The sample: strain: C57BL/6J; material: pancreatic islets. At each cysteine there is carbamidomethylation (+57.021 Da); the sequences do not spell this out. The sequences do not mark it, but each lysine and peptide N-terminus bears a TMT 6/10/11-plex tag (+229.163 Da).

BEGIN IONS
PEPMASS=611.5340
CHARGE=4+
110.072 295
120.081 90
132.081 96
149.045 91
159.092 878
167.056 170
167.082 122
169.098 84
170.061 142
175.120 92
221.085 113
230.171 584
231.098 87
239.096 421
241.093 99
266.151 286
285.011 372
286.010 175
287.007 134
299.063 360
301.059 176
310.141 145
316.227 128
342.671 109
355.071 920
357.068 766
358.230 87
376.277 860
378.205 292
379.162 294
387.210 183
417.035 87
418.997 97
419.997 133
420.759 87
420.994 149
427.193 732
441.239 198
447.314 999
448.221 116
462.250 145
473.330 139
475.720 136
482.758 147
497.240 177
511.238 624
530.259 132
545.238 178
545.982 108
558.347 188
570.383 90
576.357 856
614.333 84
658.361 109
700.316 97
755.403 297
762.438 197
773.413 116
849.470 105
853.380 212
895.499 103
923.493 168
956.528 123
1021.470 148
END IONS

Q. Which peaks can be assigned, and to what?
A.
ion	m/z
y(1)+	376.277
y(2)+	447.314
y(3)+	576.357
y(4)+	762.438
y(5)+	849.470
b(1)+	358.230
b(5)+	853.380
b(5)++	427.193
b(6)++	475.720
b(7)+	1021.470
b(7)++	511.238
y(3)-H2O+	558.347
b(5)-H3PO4+	755.403
b(5)-H3PO4++	378.205
b(7)-H3PO4+	923.493
b(7)-H3PO4++	462.250
b(11)-H3PO4++	700.316
internal PA	169.098
internal PAP	266.151
internal PPD	310.141
immonium W	159.092
tag ion	230.171

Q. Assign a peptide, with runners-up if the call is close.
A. QRS(+79.97)GDPAPPDS(+79.97)PSWEAK 0.98

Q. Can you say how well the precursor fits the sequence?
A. The calculated m/z equals 611.5329; accordingly, the error equals +1.9 ppm.

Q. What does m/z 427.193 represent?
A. Peak m/z 427.193 -> b(5)++: the first 5 residues (QRSGD), charge 2+.